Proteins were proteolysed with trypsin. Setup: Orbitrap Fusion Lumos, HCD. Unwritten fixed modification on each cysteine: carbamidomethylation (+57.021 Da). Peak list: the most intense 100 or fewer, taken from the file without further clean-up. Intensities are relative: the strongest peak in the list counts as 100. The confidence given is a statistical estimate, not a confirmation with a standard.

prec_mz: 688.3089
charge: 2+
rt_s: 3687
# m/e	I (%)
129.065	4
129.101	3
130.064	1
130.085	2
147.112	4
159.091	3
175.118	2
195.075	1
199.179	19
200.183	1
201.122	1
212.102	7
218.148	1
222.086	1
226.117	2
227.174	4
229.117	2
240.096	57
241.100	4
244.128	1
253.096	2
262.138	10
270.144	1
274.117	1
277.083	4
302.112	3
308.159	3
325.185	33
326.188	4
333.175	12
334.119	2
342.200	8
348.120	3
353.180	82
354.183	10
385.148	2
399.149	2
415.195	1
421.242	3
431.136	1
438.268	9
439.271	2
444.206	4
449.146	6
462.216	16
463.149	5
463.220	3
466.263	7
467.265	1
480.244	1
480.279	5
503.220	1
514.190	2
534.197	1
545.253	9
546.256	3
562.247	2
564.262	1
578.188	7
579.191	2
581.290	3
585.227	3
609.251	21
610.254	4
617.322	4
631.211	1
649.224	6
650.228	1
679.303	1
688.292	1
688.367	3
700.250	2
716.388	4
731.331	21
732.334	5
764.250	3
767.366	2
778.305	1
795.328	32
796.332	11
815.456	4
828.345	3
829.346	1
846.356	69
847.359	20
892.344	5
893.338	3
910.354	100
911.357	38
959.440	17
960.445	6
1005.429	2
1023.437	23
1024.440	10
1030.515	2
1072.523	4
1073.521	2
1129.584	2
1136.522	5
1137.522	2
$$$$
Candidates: {"[Gln->pyro-Glu]-QQLIDWM[Oxidation]EADK": "high, 99%"}
Modifications: cyclisation to pyroglutamate on the N-terminus and oxidation on M7
Elemental formula: C60H90N14O21S
Backbone bonds with an ion: 9 of 10
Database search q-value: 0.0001
Measured neutral mass: 1374.603 Da
Order taken from the database: Q1-Q2
Fragment assignments: 147.112: y1; 262.138: y2; 333.175: y3; 462.216: y4; 609.251: y5; 795.328: y6; 910.354: y7; 1023.437: y8; 1136.522: y9; 240.096: b2; 353.180: b3; 466.263: b4; 581.290: b5; 767.366: b6; 129.101: y1-18; 130.085: y1-17; 244.128: y2-18; 444.206: y4-18; 545.253: y5-64; 731.331: y6-64; 778.305: y6-17; 846.356: y7-64; 892.344: y7-18; 959.440: y8-64; 1005.429: y8-18; 503.220: y8-18^2+; 1072.523: y9-64; 222.086: b2-18; 564.262: b5-17; 212.102: a2; 325.185: a3; 438.268: a4; 679.303: p-18^2+; 199.179: internal LI-28; 201.122: internal ID-28; 227.174: internal LI; 229.117: internal ID; 274.117: internal DW-28; 277.083: internal M[Oxidation]E; 302.112: internal DW; 334.119: internal WM[Oxidation]; 342.200: internal LID; 348.120: internal M[Oxidation]EA; 415.195: internal IDW; 449.146: internal DWM[Oxidation]; 463.149: internal M[Oxidation]EAD; 534.197: internal WM[Oxidation]EA; 578.188: internal DWM[Oxidation]E; 159.091: Imm-W; 200.183: internal LI-28 iso1; 241.100: b2 iso1; 326.188: a3 iso1; 354.183: b3 iso1; 439.271: a4 iso1; 463.220: y4 iso1; 467.265: b4 iso1; 546.256: y5-64 iso1; 579.191: internal DWM[Oxidation]E iso1; 610.254: y5 iso1; 732.334: y6-64 iso1; 796.332: y6 iso1; 847.359: y7-64 iso1; 911.357: y7 iso1; 960.445: y8-64 iso1; 1024.440: y8 iso1; 1073.521: y9-64 iso1; 1137.522: y9 iso1